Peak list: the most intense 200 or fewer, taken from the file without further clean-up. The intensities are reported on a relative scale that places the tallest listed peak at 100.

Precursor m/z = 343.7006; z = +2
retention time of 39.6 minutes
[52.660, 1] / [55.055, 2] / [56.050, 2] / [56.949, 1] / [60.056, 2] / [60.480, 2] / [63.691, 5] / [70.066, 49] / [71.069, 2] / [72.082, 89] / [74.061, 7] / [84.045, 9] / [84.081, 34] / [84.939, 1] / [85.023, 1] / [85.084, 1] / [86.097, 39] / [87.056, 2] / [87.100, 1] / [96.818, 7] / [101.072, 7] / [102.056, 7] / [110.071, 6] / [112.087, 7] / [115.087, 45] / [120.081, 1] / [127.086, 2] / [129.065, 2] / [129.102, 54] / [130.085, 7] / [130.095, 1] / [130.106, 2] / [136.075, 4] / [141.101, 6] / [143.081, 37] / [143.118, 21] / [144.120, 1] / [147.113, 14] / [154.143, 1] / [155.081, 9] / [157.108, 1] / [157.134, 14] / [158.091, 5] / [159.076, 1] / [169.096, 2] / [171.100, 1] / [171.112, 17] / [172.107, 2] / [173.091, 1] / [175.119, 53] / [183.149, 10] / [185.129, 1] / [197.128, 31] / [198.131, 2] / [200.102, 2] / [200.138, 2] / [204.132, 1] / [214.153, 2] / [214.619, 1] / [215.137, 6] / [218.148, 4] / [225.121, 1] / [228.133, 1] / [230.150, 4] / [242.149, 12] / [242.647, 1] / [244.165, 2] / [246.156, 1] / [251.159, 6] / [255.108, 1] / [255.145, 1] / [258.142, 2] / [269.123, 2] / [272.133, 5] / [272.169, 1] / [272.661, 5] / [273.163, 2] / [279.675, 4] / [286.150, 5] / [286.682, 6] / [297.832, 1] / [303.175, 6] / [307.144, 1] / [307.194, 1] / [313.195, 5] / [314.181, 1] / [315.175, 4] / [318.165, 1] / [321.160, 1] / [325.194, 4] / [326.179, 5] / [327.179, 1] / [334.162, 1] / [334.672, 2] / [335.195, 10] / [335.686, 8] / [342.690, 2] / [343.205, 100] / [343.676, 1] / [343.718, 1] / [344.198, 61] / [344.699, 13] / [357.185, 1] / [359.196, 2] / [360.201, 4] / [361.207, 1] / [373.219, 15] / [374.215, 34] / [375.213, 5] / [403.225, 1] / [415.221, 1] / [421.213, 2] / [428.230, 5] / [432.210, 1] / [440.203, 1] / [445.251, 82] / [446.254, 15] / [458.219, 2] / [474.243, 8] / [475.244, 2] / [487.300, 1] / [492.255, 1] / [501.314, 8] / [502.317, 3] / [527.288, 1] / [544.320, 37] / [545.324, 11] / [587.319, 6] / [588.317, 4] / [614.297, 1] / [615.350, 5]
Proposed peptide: AAVAAQR
Assignment confidence: secure
Modifications: none
Mass error: -0.7 ppm
Share of listed intensity explained: 43%
Cleavages seen: 6 of 6
Neutral mass: 685.387 Da
Matched peaks: {"72.082": "immonium V", "84.045": "immonium Q-NH3", "101.072": "immonium Q", "112.087": "immonium R-NH3", "115.087": "a2", "143.081": "b2", "143.118": "internal AV-CO", "144.120": "internal AV-CO iso1", "157.108": "y1-H2O", "158.091": "y1-NH3", "171.112": "internal AV", "172.107": "internal AQ-CO", "175.119": "y1", "200.102": "internal AQ", "214.153": "a3", "214.619": "y4-NH3^2", "242.149": "b3", "272.661": "y5^2", "273.163": "y5^2 iso1", "286.150": "y2-NH3", "303.175": "y2", "357.185": "y3-NH3", "374.215": "y3", "428.230": "y4-NH3", "445.251": "y4", "446.254": "y4 iso1", "527.288": "y5-NH3", "544.320": "y5", "545.324": "y5 iso1", "615.350": "y6"}

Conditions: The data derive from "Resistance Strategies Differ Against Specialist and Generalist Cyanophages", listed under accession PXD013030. The sample: organism: Synechococcus; treatment: uninfected. The protein sample was treated with trypsin for digestion. Setup: Q Exactive, HCD.